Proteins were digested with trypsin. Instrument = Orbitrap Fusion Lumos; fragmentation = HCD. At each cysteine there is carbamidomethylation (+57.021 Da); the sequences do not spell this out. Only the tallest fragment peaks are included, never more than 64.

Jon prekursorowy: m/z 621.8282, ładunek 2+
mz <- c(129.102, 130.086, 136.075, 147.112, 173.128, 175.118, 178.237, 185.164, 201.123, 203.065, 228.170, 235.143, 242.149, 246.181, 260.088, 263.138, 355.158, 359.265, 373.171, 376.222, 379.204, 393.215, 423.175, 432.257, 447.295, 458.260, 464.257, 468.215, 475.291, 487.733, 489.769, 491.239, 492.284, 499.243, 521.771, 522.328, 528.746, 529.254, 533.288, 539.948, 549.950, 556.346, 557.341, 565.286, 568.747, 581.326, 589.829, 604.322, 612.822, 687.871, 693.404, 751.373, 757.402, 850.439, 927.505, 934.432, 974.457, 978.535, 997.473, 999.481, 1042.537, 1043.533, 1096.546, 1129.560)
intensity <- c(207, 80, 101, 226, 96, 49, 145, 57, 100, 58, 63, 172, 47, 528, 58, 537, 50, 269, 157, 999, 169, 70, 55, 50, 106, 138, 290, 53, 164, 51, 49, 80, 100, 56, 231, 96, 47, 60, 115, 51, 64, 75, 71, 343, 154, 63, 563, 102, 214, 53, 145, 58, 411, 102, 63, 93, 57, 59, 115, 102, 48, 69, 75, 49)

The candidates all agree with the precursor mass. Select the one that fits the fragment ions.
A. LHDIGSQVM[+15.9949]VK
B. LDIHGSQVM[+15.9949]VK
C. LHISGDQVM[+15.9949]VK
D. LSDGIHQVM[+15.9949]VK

Select D (LSDGIHQVM[+15.9949]VK).

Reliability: 0.99
Labelled peaks:
m/z 129.10: y1-H2O+
m/z 130.09: y1-NH3+
m/z 147.11: y1+
m/z 173.13: a2+
m/z 201.12: b2+
m/z 228.17: y2-H2O+
m/z 246.18: y2+
m/z 260.09: int. SDG
m/z 355.16: b4-H2O+
m/z 373.17: b4+
m/z 379.20: y6++
m/z 393.22: y3+
m/z 432.26: y8-CH4SO++
m/z 464.26: y8++
m/z 489.77: y9-CH4SO++
m/z 492.28: y4+
m/z 499.24: b9++
m/z 521.77: y9++
m/z 533.29: y10-CH4SO++
m/z 556.35: y5-CH4SO+
m/z 565.29: y10++
m/z 589.83: precursor-CH4SO++
m/z 612.82: precursor-H2O++
m/z 693.40: y6-CH4SO+
m/z 751.37: b7+
m/z 757.40: y6+
m/z 850.44: b8+
m/z 927.51: y8+
m/z 978.54: y9-CH4SO+
m/z 997.47: b9+
m/z 1042.54: y9+
m/z 1096.55: b10+
m/z 1129.56: y10+